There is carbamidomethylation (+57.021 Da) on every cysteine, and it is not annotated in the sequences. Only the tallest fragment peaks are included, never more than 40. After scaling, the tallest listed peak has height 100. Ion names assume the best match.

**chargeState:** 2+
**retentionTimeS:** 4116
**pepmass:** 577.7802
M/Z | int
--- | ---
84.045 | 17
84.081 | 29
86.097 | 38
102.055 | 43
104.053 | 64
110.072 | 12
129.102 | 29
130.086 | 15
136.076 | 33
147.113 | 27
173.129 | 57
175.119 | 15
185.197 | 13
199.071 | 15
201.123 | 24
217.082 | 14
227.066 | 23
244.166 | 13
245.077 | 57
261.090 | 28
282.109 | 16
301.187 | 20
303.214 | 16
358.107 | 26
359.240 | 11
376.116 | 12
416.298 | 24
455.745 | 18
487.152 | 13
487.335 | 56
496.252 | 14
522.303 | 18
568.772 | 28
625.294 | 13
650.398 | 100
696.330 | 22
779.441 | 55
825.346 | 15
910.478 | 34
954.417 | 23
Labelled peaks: {"147.113": "y1", "303.214": "y2", "416.298": "y3", "487.335": "y4", "650.398": "y5", "779.441": "y6", "910.478": "y7", "455.745": "y7++", "245.077": "b2", "376.116": "b3", "129.102": "y1-H2O", "130.086": "y1-NH3", "227.066": "b2-H2O", "358.107": "b3-H2O", "487.152": "b4-H2O", "102.055": "a1", "217.082": "a2", "568.772": "precursor-H2O++", "261.090": "internal ME", "84.045": "immonium E-H2O", "84.081": "immonium K-NH3", "86.097": "immonium L/I", "104.053": "immonium M", "136.076": "immonium Y"}
ID: EDMEYALRK
ID confidence: almost certain
Lower-ranked matches: none in contention
PTMs: none; Chemical formula: C49H79N13O17S; Monoisotopic mass: 1153.5438 Da; Mass error: +1.8 ppm; Bond coverage: 7 of 8; Protein: Serine/arginine-rich splicing factor 9 (SRSF9, Q13242); Protein positions: 156-164; Stretches of unproven order: E1-D2

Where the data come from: The sample was taken from Homo sapiens. Sample details: material: high-grade serous ovarian tumour tissue; clinical group: high-grade serous ovarian cancer. Proteins were cut into peptides with trypsin. How were the ions fragmented? By HCD.